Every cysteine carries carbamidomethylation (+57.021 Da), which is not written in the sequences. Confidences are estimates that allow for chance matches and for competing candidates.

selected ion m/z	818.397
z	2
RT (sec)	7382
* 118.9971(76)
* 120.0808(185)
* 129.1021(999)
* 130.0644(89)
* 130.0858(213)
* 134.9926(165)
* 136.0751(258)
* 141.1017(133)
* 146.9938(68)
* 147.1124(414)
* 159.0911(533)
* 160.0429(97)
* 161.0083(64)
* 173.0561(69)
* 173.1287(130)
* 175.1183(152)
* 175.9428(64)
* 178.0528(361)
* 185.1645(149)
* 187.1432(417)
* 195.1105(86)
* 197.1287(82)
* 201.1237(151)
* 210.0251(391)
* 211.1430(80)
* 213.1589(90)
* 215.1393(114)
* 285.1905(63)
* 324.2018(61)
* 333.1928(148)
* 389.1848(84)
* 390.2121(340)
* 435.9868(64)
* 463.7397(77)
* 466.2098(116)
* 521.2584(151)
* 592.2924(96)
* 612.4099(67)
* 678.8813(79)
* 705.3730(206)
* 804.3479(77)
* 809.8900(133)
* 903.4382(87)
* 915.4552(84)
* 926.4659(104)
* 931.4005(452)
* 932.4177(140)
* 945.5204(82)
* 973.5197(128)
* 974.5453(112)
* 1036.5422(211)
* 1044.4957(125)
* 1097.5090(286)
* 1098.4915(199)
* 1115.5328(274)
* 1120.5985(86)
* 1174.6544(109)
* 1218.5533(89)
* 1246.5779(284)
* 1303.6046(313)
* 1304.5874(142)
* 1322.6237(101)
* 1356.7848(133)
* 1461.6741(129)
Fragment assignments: {"y(1)": 147.1124, "y(2)": 333.1928, "y(3)": 390.2121, "y(4)": 521.2584, "y(5)": 592.2924, "y(6)": 705.3730, "b(7)": 931.4005, "b(7)(2+)": 466.2098, "b(8)": 1044.4957, "b(9)": 1115.5328, "b(10)": 1246.5779, "b(11)": 1303.6046, "y(1)-18": 129.1021, "y(1)-17": 130.0858, "b(9)-18": 1097.5090, "b(9)-17": 1098.4915, "p-17(2+)": 809.8900, "imm(W)": 159.0911}
Candidates:
#1 LWDRNMDIAMGWK (very likely, 90%)
Mods: none | Bonds covered: 6 of 12 | From protein: tRNA methyltransferase 10 homolog C (TRMT10C, Q7L0Y3) | Position in protein: 182-194 | Protein's organism: Homo sapiens | Order taken from the database: L1-D7

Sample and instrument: The study covers Homo sapiens and Mus musculus. Digestion was done with trypsin. Spectra were acquired on Q Exactive.